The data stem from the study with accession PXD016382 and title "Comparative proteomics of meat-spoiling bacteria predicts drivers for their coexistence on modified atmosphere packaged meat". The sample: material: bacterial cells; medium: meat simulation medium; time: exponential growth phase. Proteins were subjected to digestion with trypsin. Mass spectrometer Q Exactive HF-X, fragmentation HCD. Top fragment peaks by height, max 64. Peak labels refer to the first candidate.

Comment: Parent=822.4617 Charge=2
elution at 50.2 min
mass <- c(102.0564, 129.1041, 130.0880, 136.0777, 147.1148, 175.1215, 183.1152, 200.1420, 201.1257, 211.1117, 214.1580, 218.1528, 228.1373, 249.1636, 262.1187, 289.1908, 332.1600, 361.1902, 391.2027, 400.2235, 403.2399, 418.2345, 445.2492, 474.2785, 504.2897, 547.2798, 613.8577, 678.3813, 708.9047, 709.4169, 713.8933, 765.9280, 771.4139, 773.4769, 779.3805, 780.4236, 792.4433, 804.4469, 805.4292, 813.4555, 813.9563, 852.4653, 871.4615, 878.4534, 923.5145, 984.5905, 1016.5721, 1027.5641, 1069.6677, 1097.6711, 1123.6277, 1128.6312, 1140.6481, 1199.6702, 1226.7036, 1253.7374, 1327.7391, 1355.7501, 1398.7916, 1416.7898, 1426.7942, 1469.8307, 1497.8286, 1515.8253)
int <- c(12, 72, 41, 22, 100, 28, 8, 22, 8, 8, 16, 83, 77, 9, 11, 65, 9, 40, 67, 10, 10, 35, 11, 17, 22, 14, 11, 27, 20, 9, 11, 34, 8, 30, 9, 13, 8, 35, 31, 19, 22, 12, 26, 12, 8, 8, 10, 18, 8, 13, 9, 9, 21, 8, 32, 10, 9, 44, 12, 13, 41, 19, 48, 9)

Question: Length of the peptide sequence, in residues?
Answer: 14 residues.

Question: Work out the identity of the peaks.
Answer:
mz,ion
147.11,y1
218.15,y2
228.14,b2
129.10,y1-18
391.20,b3
289.19,y3
1497.83,b13
1355.75,b11
1426.79,b12
130.09,y1-17
418.23,y4
765.93,y13^2+
1226.70,b10
773.48,b6
678.38,b11^2+
871.46,y8
200.14,a2
136.08,imm Y
504.29,b4
813.96,prec-17^2+
1140.65,y10
708.90,y12^2+
1469.83,a13
1027.56,y9
547.28,y5
1097.67,b9
102.06,imm E
1398.79,y12-18
713.89,b12^2+
613.86,b10^2+
1253.74,y11
400.22,y4-18
1123.63,y10-17
201.13,y2-17
211.11,b2-17
1069.67,a9

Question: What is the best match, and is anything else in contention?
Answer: INYIIRPNIEEAAK
Match confidence: 90%

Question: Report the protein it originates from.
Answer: Small ribosomal subunit protein bS6 (rpsF, A0AAW9K7K6, Carnobacterium maltaromaticum), residues 9 to 22.

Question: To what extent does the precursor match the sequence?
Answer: The m/z should be 822.4594 in theory, so the error is +2.8 ppm.